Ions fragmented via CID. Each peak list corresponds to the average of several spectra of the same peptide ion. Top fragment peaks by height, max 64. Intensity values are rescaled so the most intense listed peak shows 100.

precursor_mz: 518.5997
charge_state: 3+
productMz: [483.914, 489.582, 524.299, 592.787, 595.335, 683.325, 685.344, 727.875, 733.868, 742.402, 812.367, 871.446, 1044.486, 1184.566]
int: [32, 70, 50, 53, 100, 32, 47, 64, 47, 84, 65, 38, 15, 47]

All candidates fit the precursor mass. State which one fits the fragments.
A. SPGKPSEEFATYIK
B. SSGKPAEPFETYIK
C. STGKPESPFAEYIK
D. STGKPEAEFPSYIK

SPGKPSEEFATYIK (A).

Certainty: 0.99
Ions assigned: [(489.582, "y13^3"), (524.299, "y4"), (592.787, "y10^2"), (595.335, "y5"), (683.325, "b7"), (685.344, "y12^2"), (733.868, "y13^2"), (742.402, "y6"), (812.367, "b8"), (871.446, "y7"), (1184.566, "y10")]